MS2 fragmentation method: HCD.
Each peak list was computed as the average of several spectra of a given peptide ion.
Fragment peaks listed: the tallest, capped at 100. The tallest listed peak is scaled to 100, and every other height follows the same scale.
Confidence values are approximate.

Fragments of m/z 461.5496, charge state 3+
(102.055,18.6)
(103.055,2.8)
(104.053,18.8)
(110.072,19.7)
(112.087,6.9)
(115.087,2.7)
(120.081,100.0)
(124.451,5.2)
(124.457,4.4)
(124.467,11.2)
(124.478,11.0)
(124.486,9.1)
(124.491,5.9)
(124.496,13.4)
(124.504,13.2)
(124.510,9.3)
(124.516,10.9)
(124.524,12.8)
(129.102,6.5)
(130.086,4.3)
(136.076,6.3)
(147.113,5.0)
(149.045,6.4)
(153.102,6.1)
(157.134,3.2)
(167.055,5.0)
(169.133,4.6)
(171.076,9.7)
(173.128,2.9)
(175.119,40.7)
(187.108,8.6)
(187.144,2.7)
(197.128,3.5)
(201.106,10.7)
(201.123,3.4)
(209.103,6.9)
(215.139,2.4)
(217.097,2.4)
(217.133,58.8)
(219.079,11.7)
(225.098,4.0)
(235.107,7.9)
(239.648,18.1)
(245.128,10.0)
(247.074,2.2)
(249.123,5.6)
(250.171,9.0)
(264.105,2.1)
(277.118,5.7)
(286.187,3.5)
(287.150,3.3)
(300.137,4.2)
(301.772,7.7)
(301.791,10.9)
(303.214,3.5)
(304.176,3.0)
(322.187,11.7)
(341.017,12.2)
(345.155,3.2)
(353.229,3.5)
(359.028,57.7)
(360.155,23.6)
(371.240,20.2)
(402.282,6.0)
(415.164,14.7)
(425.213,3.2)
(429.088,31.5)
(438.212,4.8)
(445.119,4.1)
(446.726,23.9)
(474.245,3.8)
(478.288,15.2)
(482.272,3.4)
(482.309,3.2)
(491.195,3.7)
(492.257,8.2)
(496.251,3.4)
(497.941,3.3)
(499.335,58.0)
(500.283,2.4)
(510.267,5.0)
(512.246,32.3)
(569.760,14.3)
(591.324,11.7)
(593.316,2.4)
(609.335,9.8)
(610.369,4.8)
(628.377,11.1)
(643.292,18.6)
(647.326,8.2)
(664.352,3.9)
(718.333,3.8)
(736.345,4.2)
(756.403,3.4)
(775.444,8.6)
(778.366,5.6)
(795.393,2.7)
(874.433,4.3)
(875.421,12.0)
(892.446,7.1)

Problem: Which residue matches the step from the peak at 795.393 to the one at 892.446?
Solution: The step is 97.053; proline (P) has residue mass 97.053 and matches it.

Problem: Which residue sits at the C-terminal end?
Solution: R, that is, arginine.

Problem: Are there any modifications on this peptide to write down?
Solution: No, nothing to report.

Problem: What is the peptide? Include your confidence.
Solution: PFDMPMADFRR
Conf.: 99%
Next best: nothing close

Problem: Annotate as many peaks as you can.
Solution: [(175.119, "y1"), (478.288, "y3"), (239.648, "y3++"), (593.316, "y4"), (664.352, "y5"), (795.393, "y6"), (892.446, "y7"), (446.726, "y7++"), (512.246, "y8++"), (569.760, "y9++"), (643.292, "y10++"), (245.128, "b2"), (360.155, "b3"), (491.195, "b4"), (647.326, "y5-NH3"), (778.366, "y6-NH3"), (874.433, "y7-H2O"), (875.421, "y7-NH3"), (438.212, "y7-NH3++"), (217.133, "a2"), (300.137, "internal PMA"), (415.164, "internal PMAD"), (718.333, "internal PMADFR"), (104.053, "imm M"), (112.087, "imm R-NH3"), (120.081, "imm F")]

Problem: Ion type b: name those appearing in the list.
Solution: b2, b3 and b4.